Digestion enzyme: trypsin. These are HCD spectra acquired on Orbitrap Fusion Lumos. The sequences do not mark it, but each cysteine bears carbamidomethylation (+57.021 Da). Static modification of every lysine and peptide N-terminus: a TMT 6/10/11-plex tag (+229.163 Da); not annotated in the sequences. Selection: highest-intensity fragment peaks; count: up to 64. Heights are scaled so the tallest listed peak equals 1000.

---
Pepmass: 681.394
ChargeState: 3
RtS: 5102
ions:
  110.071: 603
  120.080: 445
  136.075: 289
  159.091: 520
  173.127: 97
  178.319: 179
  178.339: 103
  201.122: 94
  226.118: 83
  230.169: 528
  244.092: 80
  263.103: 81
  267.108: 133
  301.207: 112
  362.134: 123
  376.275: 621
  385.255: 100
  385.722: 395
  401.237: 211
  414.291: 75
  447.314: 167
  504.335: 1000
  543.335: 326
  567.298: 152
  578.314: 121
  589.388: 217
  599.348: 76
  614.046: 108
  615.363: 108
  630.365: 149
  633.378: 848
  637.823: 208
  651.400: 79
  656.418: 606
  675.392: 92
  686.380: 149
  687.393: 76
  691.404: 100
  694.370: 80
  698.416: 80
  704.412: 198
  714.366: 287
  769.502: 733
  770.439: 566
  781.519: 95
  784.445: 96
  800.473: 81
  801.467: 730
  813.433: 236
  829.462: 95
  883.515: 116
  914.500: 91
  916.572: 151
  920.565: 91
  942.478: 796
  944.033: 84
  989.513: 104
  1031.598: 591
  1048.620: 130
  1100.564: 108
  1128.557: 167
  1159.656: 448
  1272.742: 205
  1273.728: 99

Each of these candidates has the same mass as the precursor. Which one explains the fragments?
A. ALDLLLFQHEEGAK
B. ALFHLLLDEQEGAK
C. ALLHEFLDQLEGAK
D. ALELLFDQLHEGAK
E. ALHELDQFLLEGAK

ALELLFDQLHEGAK, labeled D. Matched b and y ions by option: 6 for A, 7 for B, 6 for C, 16 for D and 6 for E.

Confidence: secure
Ion assignments: 376.275 y1; 447.314 y2; 504.335 y3; 633.378 y4; 770.439 y5; 385.722 y5 2+; 883.515 y6; 301.207 b1; 414.291 b2; 543.335 b3; 656.418 b4; 769.502 b5; 916.572 b6; 1031.598 b7; 1159.656 b8; 1272.742 b9; 615.363 y4-H2O; 675.392 precursor-H2O 3+; 244.092 int DQ; 263.103 int FD; 267.108 int HE; 110.071 H immonium; 120.080 F immonium; 230.169 whole tag